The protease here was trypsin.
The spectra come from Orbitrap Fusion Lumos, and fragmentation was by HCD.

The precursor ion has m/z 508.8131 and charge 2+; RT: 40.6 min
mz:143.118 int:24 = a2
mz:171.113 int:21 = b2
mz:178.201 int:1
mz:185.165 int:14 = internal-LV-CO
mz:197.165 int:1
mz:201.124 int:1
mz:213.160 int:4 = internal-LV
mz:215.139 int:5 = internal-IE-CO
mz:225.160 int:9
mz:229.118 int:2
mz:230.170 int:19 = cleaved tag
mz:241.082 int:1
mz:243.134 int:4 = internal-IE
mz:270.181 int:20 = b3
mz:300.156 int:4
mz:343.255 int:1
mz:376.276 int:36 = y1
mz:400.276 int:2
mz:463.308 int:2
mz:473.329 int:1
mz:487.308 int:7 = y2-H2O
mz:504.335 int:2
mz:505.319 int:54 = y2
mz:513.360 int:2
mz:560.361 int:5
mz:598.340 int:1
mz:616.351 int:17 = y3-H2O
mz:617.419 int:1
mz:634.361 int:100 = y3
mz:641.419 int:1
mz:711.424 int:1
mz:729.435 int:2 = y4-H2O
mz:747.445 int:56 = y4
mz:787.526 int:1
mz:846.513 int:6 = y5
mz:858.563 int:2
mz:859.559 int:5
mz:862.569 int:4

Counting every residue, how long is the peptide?
7 amino acid residues.

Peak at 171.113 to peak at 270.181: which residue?
A residue mass of 99.068, that of valine (V), matches the observed gap of 99.068.

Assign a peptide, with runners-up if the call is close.
GLVIEEK(+229.16)
Assignment confidence: confident, 99%
Close rivals: n/a

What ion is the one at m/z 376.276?
The ion y1 gives the peak at m/z 376.276; it corresponds to the last residue (K), charge 1+.

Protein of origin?
Phosphopantothenate--cysteine ligase (Ppcs, Q8VDG5), residues 288 to 294.